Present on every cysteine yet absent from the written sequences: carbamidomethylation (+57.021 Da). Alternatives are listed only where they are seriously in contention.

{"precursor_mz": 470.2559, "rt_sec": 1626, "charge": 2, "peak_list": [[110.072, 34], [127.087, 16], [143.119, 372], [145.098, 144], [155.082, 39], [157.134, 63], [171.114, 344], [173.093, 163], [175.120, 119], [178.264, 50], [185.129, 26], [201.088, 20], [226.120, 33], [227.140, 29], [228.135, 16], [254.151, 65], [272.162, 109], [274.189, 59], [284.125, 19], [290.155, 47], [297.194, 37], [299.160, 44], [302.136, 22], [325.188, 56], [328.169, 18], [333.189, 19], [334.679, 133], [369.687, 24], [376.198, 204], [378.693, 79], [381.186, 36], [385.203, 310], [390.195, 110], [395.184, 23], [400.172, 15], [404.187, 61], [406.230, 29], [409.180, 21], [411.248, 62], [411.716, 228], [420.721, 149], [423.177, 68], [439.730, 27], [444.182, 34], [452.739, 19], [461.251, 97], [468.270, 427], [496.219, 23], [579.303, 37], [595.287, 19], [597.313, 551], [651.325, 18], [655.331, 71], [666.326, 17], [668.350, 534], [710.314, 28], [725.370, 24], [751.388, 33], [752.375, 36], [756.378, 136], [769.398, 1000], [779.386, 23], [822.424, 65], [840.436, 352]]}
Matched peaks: y1 175.120, y2 274.189, y3 411.248, y4 468.270, y5 597.313, y5²⁺ 299.160, y6 668.350, y6²⁺ 334.679, y7 769.398, y7²⁺ 385.203, y8 840.436, y8²⁺ 420.721, b2 171.114, b3 272.162, b7 666.326, y5-H2O 579.303, y5-H2O²⁺ 290.155, y6-NH3 651.325, y7-H2O 751.388, y7-NH3 752.375, y7-H2O²⁺ 376.198, y8-H2O 822.424, y8-H2O²⁺ 411.716, b3-H2O 254.151, b4-H2O 325.188, a2 143.119, prec-H2O²⁺ 461.251, int(AT-CO) 145.098, int(AT-H2O) 155.082, int(AT) 173.093, int(AE) 201.088, int(TAE-H2O) 284.125, int(TAE) 302.136, imm H 110.072
Assignment: VATAEGHVR (99%)
Chemical formula: C39H66N14O13
Theoretical neutral mass: 938.4934 Da
Mass error: +4.1 ppm
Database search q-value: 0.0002
Species: Rhizobium etli
Order not fixed by the main ion series: none

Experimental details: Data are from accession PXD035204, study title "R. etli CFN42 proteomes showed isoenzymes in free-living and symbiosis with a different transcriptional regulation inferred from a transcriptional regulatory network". The sample derives from Rhizobium etli CFN 42. Sample details: strain: CFN42; material: bacteroids from root nodules; setting: symbiosis with Phaseolus vulgaris; time: 18 days post-inoculation. Digestion: trypsin. Recorded with HCD fragmentation (instrument: LTQ).